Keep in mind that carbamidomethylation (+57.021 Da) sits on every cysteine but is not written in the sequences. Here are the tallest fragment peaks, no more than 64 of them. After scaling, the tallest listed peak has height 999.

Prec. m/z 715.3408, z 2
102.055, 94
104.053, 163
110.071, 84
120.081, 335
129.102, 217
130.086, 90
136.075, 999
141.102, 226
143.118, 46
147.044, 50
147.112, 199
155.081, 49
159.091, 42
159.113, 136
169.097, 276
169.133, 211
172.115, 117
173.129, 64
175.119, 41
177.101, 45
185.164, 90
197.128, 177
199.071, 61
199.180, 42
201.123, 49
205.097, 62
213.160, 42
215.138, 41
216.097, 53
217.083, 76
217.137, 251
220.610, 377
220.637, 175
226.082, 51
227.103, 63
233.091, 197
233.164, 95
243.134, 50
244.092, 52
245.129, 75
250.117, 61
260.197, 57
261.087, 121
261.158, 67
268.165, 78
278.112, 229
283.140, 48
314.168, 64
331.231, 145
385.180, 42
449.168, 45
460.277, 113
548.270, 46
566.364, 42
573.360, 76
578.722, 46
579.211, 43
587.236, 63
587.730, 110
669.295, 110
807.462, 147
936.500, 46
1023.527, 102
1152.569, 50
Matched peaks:
* 102.055 = immonium E
* 120.081 = immonium F
* 129.102 = y1-H2O+
* 130.086 = y1-NH3+
* 136.075 = immonium Y
* 147.112 = y1+
* 250.117 = a2+
* 260.197 = y2+
* 261.087 = b2-NH3+
* 278.112 = b2+
* 314.168 = internal LEA
* 331.231 = y3+
* 460.277 = y4+
* 573.360 = y5+
* 807.462 = y7+
* 936.500 = y8+
* 1023.527 = y9+
* 1152.569 = y10+
Possible peptides:
1. YNESESFLEALK | 90%
Theoretical neutral mass: 1428.6773 Da
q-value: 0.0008
Measured neutral mass: 1428.667 Da

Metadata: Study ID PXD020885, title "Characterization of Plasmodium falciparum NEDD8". The sample was prepared from Saccharomyces cerevisiae. Sample conditions: strain: BY4741; material: anti-HA immunoprecipitate of cell lysate; genotype: wild type; treatment: anti-HA immunoprecipitation; medium: YPD; extract: in-gel tryptic digest. The protease here was trypsin. MS instrument: Q Exactive HF | fragmentation: HCD.